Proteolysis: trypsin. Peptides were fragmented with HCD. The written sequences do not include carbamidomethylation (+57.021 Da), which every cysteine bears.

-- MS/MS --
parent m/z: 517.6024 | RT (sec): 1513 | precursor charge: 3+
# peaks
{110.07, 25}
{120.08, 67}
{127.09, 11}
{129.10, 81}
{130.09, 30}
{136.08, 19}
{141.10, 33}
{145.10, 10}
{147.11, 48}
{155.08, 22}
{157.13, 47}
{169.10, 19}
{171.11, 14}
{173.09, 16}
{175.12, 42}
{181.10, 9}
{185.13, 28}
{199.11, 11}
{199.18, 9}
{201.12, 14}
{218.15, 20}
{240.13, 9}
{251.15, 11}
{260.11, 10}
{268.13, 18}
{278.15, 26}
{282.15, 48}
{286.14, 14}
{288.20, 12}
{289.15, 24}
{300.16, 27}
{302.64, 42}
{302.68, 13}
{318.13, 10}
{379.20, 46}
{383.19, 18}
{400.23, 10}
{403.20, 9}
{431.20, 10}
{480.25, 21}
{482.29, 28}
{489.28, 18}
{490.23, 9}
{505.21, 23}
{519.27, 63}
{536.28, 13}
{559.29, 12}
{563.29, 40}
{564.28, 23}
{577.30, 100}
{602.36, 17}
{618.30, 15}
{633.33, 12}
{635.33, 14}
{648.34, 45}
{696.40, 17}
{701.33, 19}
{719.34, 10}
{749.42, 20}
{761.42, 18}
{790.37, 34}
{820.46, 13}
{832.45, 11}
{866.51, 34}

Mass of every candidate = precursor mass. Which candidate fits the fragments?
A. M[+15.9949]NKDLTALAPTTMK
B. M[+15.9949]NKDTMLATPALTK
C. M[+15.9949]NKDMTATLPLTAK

A, namely M[+15.9949]NKDLTALAPTTMK. The b and y ions that match come to 14 for A, 2 for B and 3 for C.

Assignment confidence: 99%
Annotation:
- 147.11: y1
- 278.15: y2
- 379.20: y3
- 480.25: y4
- 577.30: y5
- 289.15: y5++
- 648.34: y6
- 761.42: y7
- 832.45: y8
- 505.21: b4
- 618.30: b5
- 719.34: b6
- 790.37: b7
- 536.28: b10++
- 129.10: y1-H2O
- 130.09: y1-NH3
- 181.10: y3-H2O++
- 559.29: y5-H2O
- 701.33: b6-H2O
- 282.15: PTT-H2O internal
- 300.16: PTT internal
- 431.20: PTTM internal